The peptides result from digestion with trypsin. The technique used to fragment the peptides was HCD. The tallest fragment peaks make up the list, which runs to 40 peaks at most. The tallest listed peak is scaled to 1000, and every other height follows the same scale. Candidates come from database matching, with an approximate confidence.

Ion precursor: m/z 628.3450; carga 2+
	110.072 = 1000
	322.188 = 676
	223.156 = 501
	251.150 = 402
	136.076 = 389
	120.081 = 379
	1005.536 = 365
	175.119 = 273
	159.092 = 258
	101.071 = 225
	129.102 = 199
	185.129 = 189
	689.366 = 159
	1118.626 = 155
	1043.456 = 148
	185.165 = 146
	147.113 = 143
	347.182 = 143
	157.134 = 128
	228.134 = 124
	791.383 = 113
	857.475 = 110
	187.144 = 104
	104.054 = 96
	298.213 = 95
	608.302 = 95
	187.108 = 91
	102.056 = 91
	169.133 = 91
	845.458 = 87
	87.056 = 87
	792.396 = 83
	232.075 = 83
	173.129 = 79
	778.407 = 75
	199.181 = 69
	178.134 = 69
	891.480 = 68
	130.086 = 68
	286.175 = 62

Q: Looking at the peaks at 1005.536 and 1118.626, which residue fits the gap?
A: The gap amounts to 113.090; the matching residue is leucine or isoleucine (L/I) at residue mass 113.084.

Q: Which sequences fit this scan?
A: HLNLEVLDFR
Conf.: very high, 99%

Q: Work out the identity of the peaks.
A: 175.119 y1 | 322.188 y2 | 778.407 y6 | 1005.536 y8 | 1118.626 y9 | 251.150 b2 | 347.182 b3-H2O | 689.366 b6-NH3 | 223.156 a2 | 228.134 int(LN) | 87.056 immonium N | 102.056 immonium E | 110.072 immonium H | 120.081 immonium F

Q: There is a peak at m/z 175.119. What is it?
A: The signal at m/z 175.119 corresponds to y1, namely the last residue (R), charge 1+.

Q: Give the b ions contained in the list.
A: b2.

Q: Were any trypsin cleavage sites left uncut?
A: No site was missed.

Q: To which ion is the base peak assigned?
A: The peak at m/z 110.072 is assigned to immonium H, which represents the immonium ion of histidine.